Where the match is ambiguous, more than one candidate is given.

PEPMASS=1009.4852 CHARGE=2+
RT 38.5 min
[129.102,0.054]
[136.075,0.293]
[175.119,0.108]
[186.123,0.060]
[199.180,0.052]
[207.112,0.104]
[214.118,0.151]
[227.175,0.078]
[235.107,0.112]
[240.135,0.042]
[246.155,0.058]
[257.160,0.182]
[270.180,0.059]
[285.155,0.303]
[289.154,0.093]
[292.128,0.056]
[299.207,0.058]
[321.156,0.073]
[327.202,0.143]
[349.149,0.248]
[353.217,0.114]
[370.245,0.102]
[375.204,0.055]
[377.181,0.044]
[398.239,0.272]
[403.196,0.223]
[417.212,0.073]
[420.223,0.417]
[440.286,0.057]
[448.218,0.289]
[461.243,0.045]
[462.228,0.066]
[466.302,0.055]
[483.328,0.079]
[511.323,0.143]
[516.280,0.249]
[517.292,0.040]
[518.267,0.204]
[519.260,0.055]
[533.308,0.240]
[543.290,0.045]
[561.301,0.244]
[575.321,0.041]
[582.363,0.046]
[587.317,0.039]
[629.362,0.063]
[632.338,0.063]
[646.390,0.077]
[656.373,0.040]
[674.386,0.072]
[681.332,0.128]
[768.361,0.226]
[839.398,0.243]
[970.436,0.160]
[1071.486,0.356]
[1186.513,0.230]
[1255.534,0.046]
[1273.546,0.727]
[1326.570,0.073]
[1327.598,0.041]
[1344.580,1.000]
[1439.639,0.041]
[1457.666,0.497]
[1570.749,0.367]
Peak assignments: 175.12 y1 | 246.16 y2 | 461.24 y4 | 518.27 y5 | 681.33 y6 | 768.36 y7 | 839.40 y8 | 1273.55 y12 | 1344.58 y13 | 1457.67 y14 | 1570.75 y15 | 235.11 b2 | 292.13 b3 | 349.15 b4 | 448.22 b5 | 561.30 b6 | 674.39 b7 | 1255.53 y12-H2O | 1326.57 y13-H2O | 543.29 b6-H2O | 656.37 b7-H2O | 207.11 a2 | 321.16 a4 | 420.22 a5 | 533.31 a6 | 646.39 a7 | 199.18 LL-CO internal | 214.12 GGV internal | 227.18 LL internal | 270.18 GVL internal | 285.16 AGGV internal | 327.20 GGVL internal | 136.08 immonium Y
Potential peptides:
* YAGGVLLAADTM[+15.9949]ASYGSQAR (confident)
Modified residues: oxidation on M12
Mass error: -0.8 ppm
Intensity explained: 68%
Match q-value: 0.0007
Neutral mass: 2016.956 Da
Stretches of unproven order: Y1-A2, A9-M12, S17-Q18

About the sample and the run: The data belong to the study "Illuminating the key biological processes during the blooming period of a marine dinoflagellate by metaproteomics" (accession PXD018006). The specimen is from Prorocentrum donghaiense. Metaproteomic comparison of field-collected cells of the bloom-forming marine dinoflagellate Prorocentrum donghaiense at non-bloom, mid-bloom and late-bloom stages, asking how high biomass growth is sustained under low CO2 and inorganic nutrients. The deposited runs appear to be high-pH fractions of peptide samples. Digestion of the proteins employed trypsin. Setup: Q Exactive HF, HCD.